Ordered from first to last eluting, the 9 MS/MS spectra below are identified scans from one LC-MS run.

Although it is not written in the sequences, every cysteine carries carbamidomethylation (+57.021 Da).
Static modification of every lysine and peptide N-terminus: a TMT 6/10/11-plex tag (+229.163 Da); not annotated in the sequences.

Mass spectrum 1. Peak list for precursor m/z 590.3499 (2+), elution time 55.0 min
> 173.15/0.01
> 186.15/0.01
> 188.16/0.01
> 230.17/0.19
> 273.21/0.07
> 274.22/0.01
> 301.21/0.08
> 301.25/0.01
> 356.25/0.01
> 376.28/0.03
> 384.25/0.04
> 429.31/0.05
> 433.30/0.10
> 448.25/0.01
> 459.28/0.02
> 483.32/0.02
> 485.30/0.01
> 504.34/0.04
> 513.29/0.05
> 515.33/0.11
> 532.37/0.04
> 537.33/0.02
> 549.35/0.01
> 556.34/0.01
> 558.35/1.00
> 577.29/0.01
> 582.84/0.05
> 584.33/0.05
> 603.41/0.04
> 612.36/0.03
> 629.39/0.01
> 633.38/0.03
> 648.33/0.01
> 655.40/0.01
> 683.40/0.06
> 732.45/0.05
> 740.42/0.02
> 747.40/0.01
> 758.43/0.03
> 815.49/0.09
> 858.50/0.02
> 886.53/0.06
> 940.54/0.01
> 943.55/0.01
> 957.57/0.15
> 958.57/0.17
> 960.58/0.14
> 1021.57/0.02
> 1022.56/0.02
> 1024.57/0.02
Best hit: AM[Oxidation]VEAGK
ID confidence: 90%
Lower-ranked matches: nothing close
Neutral mass: 1178.685 Da; Order taken from the database: none
Labelled peaks: intact tag 230.17, a1 273.21, b1 301.21, y1 376.28, b2-CH4SO 384.25, y2 433.30, b2 448.25, b3-CH4SO 483.32, y3 504.34, prec-CH4SO^2 558.35, b4-CH4SO 612.36, y4 633.38, b5-CH4SO 683.40, y5 732.45, b6-CH4SO 740.42, b5 747.40, y6-CH4SO 815.49

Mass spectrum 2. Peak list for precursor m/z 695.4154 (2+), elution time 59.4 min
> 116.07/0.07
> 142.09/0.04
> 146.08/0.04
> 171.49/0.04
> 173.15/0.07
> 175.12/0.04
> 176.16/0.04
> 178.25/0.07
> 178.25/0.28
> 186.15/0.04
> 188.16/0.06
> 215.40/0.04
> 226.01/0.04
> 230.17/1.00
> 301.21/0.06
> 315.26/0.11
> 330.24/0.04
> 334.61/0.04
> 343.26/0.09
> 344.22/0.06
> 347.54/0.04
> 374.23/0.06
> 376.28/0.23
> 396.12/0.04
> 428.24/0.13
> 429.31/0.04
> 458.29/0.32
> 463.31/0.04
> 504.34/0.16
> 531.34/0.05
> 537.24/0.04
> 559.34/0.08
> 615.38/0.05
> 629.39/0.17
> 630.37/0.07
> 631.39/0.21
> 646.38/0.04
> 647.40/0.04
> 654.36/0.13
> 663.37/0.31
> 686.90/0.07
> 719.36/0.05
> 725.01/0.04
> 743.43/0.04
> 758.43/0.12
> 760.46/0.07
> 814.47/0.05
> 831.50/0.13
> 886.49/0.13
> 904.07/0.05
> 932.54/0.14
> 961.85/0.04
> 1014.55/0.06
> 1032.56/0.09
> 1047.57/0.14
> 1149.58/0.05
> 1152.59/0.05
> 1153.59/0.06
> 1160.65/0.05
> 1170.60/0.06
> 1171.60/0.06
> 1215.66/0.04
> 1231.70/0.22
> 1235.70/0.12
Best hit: LDTAQQQK
ID confidence: 99%
Lower-ranked matches: nothing close
Neutral mass: 1388.816 Da; Order taken from the database: none
Labelled peaks: intact tag 230.17, a1 315.26, b1 343.26, y1 376.28, b2 458.29, y2 504.34, a3 531.34, b3 559.34, y3-NH3 615.38, b4 630.37, prec-NH3^2 686.90, y4-NH3 743.43, b5 758.43, y4 760.46, y5-NH3 814.47, y5 831.50, b6 886.49, y6 932.54, b7 1014.55, y7 1047.57

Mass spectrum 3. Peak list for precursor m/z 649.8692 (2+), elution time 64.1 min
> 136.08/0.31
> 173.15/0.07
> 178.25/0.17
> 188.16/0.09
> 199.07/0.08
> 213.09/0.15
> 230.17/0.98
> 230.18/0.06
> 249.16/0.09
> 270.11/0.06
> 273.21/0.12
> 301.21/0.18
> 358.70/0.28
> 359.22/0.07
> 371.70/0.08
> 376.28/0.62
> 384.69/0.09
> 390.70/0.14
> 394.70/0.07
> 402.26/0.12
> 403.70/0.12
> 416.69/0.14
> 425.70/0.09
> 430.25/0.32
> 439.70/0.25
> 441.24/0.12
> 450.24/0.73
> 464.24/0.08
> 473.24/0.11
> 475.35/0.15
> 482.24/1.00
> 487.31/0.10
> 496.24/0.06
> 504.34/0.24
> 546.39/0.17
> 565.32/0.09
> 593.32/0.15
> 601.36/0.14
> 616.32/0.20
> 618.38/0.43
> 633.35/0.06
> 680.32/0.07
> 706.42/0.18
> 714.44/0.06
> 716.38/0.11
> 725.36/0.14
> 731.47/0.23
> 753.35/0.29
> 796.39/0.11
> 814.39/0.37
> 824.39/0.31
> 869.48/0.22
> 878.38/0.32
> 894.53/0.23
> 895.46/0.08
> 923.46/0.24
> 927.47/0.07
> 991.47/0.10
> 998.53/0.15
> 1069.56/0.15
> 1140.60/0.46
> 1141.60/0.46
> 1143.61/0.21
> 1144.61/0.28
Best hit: AEYCAVK
ID confidence: 99%
Lower-ranked matches: nothing close
Neutral mass: 1297.724 Da; Order taken from the database: none
Labelled peaks: imm. Y 136.08, intact tag 230.17, a1 273.21, b1 301.21, y1 376.28, a2 402.26, b2 430.25, y2 475.35, y3 546.39, a3 565.32, b3 593.32, y4 706.42, a4 725.36, b4 753.35, a5 796.39, b5 824.39, y5 869.48, a6 895.46, b6 923.46, y6 998.53

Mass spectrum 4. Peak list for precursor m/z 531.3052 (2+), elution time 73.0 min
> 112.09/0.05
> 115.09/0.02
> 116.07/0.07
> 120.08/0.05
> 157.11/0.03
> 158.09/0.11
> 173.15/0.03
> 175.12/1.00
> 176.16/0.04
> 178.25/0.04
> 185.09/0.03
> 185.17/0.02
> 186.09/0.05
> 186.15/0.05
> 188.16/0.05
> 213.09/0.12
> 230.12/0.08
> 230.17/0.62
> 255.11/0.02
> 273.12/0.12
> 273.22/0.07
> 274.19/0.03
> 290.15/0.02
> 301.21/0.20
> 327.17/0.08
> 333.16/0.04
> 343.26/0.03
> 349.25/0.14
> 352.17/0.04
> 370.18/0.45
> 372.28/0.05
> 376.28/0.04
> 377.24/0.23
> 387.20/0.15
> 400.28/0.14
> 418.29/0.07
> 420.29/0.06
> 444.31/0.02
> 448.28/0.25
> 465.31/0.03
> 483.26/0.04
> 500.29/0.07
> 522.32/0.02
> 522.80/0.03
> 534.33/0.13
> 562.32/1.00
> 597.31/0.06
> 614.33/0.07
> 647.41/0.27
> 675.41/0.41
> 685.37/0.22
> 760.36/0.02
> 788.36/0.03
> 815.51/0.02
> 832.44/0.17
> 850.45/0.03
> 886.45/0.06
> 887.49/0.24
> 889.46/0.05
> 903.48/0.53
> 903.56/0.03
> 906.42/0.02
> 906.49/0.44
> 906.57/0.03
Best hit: FANLPDR
ID confidence: 99%
Lower-ranked matches: nothing close
Neutral mass: 1060.596 Da; Order taken from the database: none
Labelled peaks: imm. R-NH3 112.09, imm. F 120.08, y1-H2O 157.11, y1-NH3 158.09, y1 175.12, internal-PD-CO 185.09, internal-AN 186.09, internal-PD 213.09, intact tag 230.17, y2-NH3 273.12, y2 290.15, a1 349.25, y3-NH3 370.18, b1 377.24, y3 387.20, a2 420.29, b2 448.28, y4-NH3 483.26, y4 500.29, prec-NH3^2 522.80, a3 534.33, b3 562.32, y5-NH3 597.31, y5 614.33, a4 647.41, b4 675.41, y6 685.37, b6 887.49

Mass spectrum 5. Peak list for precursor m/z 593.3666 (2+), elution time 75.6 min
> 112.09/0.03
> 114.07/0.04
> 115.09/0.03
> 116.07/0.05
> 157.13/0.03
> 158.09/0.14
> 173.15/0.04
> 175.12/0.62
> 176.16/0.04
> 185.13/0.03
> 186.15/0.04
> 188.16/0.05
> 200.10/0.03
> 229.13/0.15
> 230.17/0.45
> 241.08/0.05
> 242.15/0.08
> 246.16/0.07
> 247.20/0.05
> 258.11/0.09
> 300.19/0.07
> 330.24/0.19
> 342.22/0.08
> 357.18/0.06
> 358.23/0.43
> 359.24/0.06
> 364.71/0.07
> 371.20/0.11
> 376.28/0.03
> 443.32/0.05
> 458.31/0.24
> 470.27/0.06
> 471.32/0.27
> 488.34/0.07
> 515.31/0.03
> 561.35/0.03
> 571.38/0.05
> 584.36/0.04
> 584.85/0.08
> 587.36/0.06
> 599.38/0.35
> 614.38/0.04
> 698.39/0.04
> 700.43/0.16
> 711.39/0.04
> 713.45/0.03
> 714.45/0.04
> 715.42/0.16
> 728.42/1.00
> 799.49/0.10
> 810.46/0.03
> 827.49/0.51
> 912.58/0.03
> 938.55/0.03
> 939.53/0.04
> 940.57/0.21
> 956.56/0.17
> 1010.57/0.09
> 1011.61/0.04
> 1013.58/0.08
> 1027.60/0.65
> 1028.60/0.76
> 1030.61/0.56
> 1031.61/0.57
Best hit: QLQEVLAR
ID confidence: 99%
Lower-ranked matches: nothing close
Neutral mass: 1184.719 Da; Order taken from the database: none
Labelled peaks: imm. R-NH3 112.09, internal-LA-CO 157.13, y1-NH3 158.09, y1 175.12, internal-LA 185.13, y2-NH3 229.13, intact tag 230.17, internal-LQ 242.15, y2 246.16, internal-QE 258.11, a1 330.24, y3-NH3 342.22, internal-QEV 357.18, b1 358.23, y3 359.24, internal-LQE 371.20, a2 443.32, y4 458.31, internal-LQEV 470.27, b2 471.32, a3 571.38, prec-H2O^2 584.36, prec-NH3^2 584.85, y5 587.36, b3 599.38, y6-NH3 698.39, a4 700.43, b4-NH3 711.39, y6 715.42, b4 728.42, a5 799.49, b5-NH3 810.46, b5 827.49, a6 912.58, b6 940.57, b7 1011.61

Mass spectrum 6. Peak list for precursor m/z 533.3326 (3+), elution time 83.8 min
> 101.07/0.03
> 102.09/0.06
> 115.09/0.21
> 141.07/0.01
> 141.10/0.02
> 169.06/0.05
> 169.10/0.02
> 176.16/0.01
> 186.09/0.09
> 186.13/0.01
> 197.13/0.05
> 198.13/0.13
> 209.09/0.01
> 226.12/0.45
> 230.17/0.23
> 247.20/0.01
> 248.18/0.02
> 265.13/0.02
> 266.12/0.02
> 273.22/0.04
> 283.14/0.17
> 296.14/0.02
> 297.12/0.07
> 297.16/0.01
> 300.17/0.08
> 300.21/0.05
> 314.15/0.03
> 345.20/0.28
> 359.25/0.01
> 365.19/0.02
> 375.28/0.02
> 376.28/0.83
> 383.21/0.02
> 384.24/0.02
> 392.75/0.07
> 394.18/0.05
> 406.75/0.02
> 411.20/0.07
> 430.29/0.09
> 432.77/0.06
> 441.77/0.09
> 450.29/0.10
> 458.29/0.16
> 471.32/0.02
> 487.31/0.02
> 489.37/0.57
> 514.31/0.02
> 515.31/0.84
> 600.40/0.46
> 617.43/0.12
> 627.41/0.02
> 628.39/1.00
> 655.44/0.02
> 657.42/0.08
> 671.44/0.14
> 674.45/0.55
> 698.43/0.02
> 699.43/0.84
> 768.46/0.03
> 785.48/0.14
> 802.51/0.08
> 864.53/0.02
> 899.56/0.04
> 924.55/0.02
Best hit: DIGLAPQGQLK
ID confidence: 99%
Lower-ranked matches: nothing close
Neutral mass: 1596.976 Da; Order taken from the database: none
Labelled peaks: imm. Q 101.07, internal-AP-CO 141.10, internal-AP 169.10, internal-QG 186.09, internal-PQ-CO 198.13, internal-PQ 226.12, intact tag 230.17, internal-PQG 283.14, internal-APQ 297.16, internal-QGQ 314.15, b1 345.20, y1-NH3 359.25, y1 376.28, internal-PQGQ 411.20, a2 430.29, y6-NH3^2 441.77, y6^2 450.29, b2 458.29, a3 487.31, y2 489.37, b3 515.31, y3-NH3 600.40, y3 617.43, b4 628.39, y4-NH3 657.42, a5 671.44, y4 674.45, b5 699.43, y5-NH3 785.48, y5 802.51, y6 899.56, b7 924.55

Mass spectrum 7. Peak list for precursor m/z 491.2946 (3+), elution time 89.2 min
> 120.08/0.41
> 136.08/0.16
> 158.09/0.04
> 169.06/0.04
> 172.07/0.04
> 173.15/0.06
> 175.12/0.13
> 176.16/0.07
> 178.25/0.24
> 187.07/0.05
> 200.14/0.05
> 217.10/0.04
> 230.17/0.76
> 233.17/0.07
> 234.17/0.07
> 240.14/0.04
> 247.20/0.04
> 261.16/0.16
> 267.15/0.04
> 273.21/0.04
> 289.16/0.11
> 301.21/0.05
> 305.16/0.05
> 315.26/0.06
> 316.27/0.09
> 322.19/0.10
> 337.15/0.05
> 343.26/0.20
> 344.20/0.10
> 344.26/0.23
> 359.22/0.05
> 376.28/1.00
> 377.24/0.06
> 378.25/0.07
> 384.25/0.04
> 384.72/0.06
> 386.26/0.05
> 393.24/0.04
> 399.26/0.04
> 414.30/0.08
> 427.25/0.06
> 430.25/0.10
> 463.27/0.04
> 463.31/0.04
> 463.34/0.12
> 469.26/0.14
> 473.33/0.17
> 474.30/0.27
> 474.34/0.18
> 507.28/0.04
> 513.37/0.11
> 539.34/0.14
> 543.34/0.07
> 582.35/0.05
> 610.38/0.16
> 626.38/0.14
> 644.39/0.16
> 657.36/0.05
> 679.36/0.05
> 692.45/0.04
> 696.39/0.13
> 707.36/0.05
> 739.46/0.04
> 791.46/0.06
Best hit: EAITFAAYK
ID confidence: 99%
Lower-ranked matches: nothing close
Neutral mass: 1470.862 Da; Order taken from the database: none
Labelled peaks: imm. F 120.08, imm. Y 136.08, intact tag 230.17, b1 359.22, y1 376.28, b2 430.25, y2 539.34, b3 543.34, y3 610.38, b4-H2O 626.38, b4 644.39, b5 791.46

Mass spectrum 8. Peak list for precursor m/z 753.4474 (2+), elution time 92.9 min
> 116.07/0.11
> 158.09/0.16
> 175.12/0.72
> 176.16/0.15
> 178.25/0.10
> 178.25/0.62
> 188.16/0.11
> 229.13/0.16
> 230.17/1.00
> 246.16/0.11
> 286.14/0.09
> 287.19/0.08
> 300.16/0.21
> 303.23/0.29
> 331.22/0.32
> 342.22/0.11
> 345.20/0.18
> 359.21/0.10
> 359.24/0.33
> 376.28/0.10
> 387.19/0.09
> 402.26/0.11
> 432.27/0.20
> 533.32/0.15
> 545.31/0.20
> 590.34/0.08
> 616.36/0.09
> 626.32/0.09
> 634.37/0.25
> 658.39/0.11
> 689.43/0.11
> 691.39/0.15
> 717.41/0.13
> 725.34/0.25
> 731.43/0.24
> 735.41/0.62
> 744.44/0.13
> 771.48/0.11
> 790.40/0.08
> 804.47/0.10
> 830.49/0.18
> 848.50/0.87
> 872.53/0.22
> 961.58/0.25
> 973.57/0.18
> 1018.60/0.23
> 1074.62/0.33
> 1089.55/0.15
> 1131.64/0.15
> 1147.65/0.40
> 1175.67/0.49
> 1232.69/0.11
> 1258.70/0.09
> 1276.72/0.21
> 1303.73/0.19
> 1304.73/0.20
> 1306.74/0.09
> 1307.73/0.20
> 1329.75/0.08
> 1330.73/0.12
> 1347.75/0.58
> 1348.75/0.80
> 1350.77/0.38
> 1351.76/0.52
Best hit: TTTTTLIGELAR
ID confidence: 99%
Lower-ranked matches: nothing close
Neutral mass: 1504.880 Da; Order taken from the database: none
Labelled peaks: y1-NH3 158.09, y1 175.12, y2-NH3 229.13, intact tag 230.17, y2 246.16, internal-IGE 300.16, a1 303.23, b1 331.22, y3-NH3 342.22, y3 359.24, b2 432.27, b3 533.32, y5 545.31, b4-H2O 616.36, b4 634.37, y6 658.39, b5-H2O 717.41, b5 735.41, prec-H2O^2 744.44, y7 771.48, b6-H2O 830.49, b6 848.50, y8 872.53, b7 961.58, y9 973.57, b8 1018.60, y10 1074.62, b9 1147.65, y11 1175.67

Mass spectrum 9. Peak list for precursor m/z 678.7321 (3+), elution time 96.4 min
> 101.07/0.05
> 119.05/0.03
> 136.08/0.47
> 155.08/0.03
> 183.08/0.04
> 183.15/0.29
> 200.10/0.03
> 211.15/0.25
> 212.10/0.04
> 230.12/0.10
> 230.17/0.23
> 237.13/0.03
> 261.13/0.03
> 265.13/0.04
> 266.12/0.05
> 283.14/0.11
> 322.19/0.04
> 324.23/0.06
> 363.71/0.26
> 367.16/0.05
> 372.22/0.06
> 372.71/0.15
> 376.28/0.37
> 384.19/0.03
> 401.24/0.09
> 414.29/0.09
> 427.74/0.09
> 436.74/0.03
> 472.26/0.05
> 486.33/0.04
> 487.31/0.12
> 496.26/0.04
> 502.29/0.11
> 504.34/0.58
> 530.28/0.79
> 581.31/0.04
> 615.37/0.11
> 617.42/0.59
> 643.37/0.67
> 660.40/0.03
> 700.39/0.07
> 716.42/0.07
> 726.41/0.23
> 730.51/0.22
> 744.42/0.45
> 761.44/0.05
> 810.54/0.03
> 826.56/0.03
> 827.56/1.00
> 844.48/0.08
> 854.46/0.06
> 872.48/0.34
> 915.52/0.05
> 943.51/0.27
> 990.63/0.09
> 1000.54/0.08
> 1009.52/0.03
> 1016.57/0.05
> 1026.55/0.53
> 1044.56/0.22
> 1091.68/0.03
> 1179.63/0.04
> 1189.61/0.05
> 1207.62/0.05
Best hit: GNELTQATYPLLQK
ID confidence: 99%
Lower-ranked matches: nothing close
Neutral mass: 2033.174 Da; Order taken from the database: G1-N2
Labelled peaks: imm. Q 101.07, imm. Y 136.08, internal-PL-CO 183.15, internal-QA 200.10, internal-PL 211.15, internal-TQ-H2O 212.10, internal-TQ 230.12, intact tag 230.17, internal-YP 261.13, internal-PLL 324.23, y1 376.28, b2 401.24, y5^2 414.29, y2-H2O 486.33, y2-NH3 487.31, a3 502.29, y2 504.34, b3 530.28, a4 615.37, y3 617.42, b4 643.37, a5 716.42, b5-H2O 726.41, y4 730.51, b5 744.42, y5-NH3 810.54, y5 827.56, a6 844.48, b6-H2O 854.46, b6 872.48, a7 915.52, b7 943.51, y6 990.63, a8 1016.57, b8-H2O 1026.55, b8 1044.56, y7 1091.68, a9 1179.63, b9-H2O 1189.61, b9 1207.62

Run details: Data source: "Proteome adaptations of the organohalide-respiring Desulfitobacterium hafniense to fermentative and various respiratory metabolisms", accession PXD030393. Species of origin: Desulfitobacterium hafniense DCB-2. Sample conditions: strain: DCB-2; material: cells; extract: OFF-Gel peptide fraction; fraction: 06. The protein sample was treated with trypsin for digestion. Precursors were fragmented using HCD; instrument: Orbitrap Fusion Lumos.